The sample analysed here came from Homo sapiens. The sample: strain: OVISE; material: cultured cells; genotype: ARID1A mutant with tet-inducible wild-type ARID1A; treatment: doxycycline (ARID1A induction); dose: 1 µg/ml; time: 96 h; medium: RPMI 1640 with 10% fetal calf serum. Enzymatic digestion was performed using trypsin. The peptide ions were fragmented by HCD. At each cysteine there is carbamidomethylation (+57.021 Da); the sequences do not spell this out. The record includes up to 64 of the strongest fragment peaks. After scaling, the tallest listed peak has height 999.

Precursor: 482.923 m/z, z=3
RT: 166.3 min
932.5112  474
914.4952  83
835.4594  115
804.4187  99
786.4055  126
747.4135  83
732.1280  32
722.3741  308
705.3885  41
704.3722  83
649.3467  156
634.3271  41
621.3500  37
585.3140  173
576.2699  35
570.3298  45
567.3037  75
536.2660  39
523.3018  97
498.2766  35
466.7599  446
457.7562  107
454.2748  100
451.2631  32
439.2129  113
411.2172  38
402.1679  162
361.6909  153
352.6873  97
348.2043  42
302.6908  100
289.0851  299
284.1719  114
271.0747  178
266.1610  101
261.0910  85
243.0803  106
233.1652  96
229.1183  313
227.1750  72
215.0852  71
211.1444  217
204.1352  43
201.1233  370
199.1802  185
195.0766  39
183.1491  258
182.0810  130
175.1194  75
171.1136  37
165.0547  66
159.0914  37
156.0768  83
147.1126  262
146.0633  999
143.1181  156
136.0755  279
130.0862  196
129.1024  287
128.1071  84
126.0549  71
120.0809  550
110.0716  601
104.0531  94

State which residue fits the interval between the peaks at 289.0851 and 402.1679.
The distance between the peaks is 113.0828, which fits the residue mass of leucine or isoleucine (L/I), 113.0841.

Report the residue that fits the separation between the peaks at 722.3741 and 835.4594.
Observed 113.0853, residue mass 113.0841, matched to leucine or isoleucine (L/I).

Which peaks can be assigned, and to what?
147.11 y1 | 284.17 y2 | 454.27 y4 | 585.31 y5 | 722.37 y6 | 361.69 y6 2+ | 835.46 y7 | 932.51 y8 | 466.76 y8 2+ | 523.30 y9 2+ | 289.09 b2 | 402.17 b3 | 129.10 y1-H2O | 130.09 y1-NH3 | 266.16 y2-H2O | 271.07 b2-H2O | 146.06 a1 | 261.09 a2 | 143.12 int(GL-CO) | 171.11 int(GL) | 183.15 int(LP-CO) | 199.18 int(LL-CO) | 201.12 int(DL-CO) | 211.14 int(LP) | 227.18 int(LL) | 229.12 int(DL) | 348.20 int(PLH) | 439.21 int(LHMG) | 536.27 int(PLHMG) | 649.35 int(PLHMGL) | 104.05 immonium M | 110.07 immonium H

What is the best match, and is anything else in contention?
[Acetyl]-MDLLPLHMGLHK (prob. 0.99)